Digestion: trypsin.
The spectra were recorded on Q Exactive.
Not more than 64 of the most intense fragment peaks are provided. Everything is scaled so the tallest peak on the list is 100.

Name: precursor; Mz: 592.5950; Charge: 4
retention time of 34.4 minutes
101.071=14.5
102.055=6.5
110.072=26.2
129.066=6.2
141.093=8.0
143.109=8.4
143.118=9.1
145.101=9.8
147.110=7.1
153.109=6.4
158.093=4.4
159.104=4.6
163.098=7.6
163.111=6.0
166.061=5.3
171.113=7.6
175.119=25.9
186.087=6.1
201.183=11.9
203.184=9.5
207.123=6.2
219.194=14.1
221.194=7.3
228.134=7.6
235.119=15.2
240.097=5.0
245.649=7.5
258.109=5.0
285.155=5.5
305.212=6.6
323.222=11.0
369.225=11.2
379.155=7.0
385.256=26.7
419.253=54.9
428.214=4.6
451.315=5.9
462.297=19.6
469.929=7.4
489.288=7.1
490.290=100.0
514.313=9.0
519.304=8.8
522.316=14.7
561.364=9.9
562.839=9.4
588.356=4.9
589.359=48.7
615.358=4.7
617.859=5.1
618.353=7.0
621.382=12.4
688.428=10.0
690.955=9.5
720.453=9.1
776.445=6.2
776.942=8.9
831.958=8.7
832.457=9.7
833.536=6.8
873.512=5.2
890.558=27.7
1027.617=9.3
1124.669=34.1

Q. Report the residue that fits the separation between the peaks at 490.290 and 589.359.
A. Between the peaks lies a gap of 99.069, matching valine (V), for which the residue mass is 99.068.

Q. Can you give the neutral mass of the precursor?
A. Multiplying (m/z − 1.00728) by 4 gives a neutral mass of 2366.351 Da.

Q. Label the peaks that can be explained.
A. 101.07 [imm. Q] | 102.06 [imm. E] | 110.07 [imm. H] | 143.12 [AV-28 internal] | 158.09 [y1-17] | 171.11 [AV internal] | 175.12 [y1] | 186.09 [QG internal] | 207.12 [PH-28 internal] | 228.13 [VQ internal] | 235.12 [PH internal] | 240.10 [EQ-18 internal] | 258.11 [EQ internal] | 285.16 [VQG internal] | 305.21 [intact tag] | 385.26 [y3] | 419.25 [b1] | 428.21 [QGLE internal] | 462.30 [a2] | 490.29 [b2] | 514.31 [y9^2] | 522.32 [y4] | 561.36 [a3] | 562.84 [y10^2] | 589.36 [b3] | 618.35 [y11-17^2] | 621.38 [y5] | 688.43 [b4] | 720.45 [y6] | 776.45 [y14^2] | 776.94 [y14^2 iso1] | 831.96 [y15-17^2] | 832.46 [y15-17^2 iso1] | 833.54 [y7] | 873.51 [b6] | 890.56 [y8] | 1027.62 [y9] | 1124.67 [y10]

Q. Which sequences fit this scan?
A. (itraq8)-NAVVQGLEQPHGLVVHPLR
Est. probability: 0.99

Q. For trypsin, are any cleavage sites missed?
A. None.